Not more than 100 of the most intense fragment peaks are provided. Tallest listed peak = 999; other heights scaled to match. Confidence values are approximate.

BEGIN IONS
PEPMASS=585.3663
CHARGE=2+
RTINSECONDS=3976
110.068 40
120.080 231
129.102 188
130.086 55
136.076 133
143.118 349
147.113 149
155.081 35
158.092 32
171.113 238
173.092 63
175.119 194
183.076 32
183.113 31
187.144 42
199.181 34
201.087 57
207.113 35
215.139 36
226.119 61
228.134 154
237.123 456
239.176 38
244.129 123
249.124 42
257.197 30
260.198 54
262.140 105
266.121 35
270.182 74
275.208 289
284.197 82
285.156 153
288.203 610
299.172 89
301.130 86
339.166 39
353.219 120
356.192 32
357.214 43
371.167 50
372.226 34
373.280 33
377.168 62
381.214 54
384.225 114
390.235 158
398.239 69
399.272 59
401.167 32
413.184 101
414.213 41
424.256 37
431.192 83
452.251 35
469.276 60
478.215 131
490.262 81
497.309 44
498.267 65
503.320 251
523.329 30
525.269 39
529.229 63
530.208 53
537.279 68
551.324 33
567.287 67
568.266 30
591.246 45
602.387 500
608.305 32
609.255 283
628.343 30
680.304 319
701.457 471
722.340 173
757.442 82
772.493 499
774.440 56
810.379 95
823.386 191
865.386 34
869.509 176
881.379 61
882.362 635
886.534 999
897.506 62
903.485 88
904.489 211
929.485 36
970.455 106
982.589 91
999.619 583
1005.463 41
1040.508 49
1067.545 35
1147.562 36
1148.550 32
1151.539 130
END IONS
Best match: GLLNAVVIDKK [99%]
Modified residues: none; Monoisotopic mass: 1168.7180 Da; Intensity explained: 48%; Measured neutral mass: 1168.718 Da
Marked peaks:
129.10  y1-H2O
130.09  y1-NH3
143.12  a2
147.11  y1
171.11  b2
228.13  int(LN)
244.13  int(DK)
257.20  y2-H2O
270.18  int(AVV)
275.21  y2
284.20  b3
285.16  int(NAV)
299.17  int(LNA)
357.21  int(IDK)
372.23  y3-H2O
381.21  b4-NH3
384.23  int(NAVV)
390.24  y3
398.24  b4
452.25  b5-NH3
469.28  b5
503.32  y4
551.32  b6-NH3
602.39  y5
701.46  y6
772.49  y7
869.51  y8-NH3
886.53  y8
982.59  y9-NH3
999.62  y9
Probable co-eluting peptide: EAFTLMTDDK/2 at m/z 585.77, with b2 201.09, y2 262.14, y3 377.17, y4 478.22, y5 609.26, y6 722.34, y7 823.39, y8 970.46

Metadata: The study traces how sperm conjugation evolved across arthropods and uses comparative proteomics of spermatostyles (sperm conjugate structures) from true bugs to test for molecular convergence with beetles. Spermatostyles pooled from several males were prepared in two replicate samples per species, each split into four gel slices. Sample details: organism: Cuerna striata; material: spermatostyles (pooled from several males); extract: SDS-PAGE gel slice, in-gel tryptic digest; fraction: gel slice 2. Proteins were subjected to digestion with trypsin. Instrument of acquisition: Orbitrap Fusion Lumos.